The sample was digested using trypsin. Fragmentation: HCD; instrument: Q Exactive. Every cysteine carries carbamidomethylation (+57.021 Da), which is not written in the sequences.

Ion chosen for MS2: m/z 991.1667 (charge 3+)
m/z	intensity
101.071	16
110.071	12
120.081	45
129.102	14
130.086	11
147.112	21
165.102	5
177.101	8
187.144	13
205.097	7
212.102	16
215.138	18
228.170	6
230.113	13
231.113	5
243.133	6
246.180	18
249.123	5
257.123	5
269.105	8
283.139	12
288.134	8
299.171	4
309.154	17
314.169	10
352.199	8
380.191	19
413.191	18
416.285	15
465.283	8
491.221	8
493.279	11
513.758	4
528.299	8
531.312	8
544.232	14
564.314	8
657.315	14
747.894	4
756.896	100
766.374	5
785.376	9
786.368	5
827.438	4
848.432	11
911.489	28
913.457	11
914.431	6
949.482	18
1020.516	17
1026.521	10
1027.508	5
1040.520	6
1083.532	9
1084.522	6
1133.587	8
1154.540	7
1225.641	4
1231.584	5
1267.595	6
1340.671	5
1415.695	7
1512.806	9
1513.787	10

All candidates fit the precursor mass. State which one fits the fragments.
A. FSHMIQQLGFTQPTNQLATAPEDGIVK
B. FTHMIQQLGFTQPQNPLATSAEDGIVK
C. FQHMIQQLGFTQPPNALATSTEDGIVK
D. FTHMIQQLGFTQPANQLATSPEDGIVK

Choose C, FQHMIQQLGFTQPPNALATSTEDGIVK.

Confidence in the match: 0.99
Fragment matches: 101.071 [Imm-Q] | 110.071 [Imm-H] | 120.081 [Imm-F] | 129.102 [y1-18] | 130.086 [y1-17] | 147.112 [y1] | 177.101 [internal GF-28] | 205.097 [internal GF] | 212.102 [internal PN] | 228.170 [y2-18] | 230.113 [internal TQ] | 231.113 [internal FT-18] | 246.180 [y2] | 249.123 [internal FT] | 257.123 [internal QQ] | 269.105 [internal HM] | 283.139 [internal PNA] | 299.171 [internal QLG] | 309.154 [internal PPN] | 380.191 [internal PPNA] | 413.191 [b3] | 416.285 [y4] | 493.279 [internal PPNAL] | 513.758 [b8^2] | 531.312 [y5] | 544.232 [b4] | 564.314 [internal PPNALA] | 657.315 [b5] | 747.894 [y15-18^2] | 756.896 [y15^2] | 785.376 [b6] | 848.432 [y8] | 949.482 [y9] | 1020.516 [y10] | 1026.521 [b8] | 1083.532 [b9]